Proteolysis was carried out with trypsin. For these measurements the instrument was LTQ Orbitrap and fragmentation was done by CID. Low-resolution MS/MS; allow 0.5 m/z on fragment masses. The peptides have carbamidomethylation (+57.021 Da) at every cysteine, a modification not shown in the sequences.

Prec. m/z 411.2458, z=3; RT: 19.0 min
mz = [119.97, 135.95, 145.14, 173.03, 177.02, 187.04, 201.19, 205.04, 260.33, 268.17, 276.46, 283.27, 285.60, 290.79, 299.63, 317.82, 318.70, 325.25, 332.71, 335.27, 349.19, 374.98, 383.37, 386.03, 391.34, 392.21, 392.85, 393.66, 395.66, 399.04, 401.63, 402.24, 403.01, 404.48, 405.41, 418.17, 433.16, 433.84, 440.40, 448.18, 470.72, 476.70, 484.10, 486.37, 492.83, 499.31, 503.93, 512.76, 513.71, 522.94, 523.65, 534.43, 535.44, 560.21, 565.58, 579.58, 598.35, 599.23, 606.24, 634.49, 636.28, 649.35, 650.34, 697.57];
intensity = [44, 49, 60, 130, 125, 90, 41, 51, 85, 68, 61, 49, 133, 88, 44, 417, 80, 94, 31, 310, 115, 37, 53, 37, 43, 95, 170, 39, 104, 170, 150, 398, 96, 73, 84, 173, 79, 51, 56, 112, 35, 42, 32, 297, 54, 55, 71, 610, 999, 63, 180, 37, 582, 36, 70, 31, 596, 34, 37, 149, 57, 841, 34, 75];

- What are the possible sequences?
  SVKPSVVSISTK
Probability correct: 99%
Alternatives: none close

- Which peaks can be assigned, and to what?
  b6 = 598.35, y5 = 535.44, y6++ = 317.82, y3 = 335.27, y10++ = 523.65, b8++ = 392.85, y6 = 634.49, b7++ = 349.19, y4 = 448.18, b2 = 187.04, b6-H2O++ = 290.79, parent-H2O+++ = 405.41, b7 = 697.57, b5 = 499.31, b10++ = 492.83, b6 13C = 599.23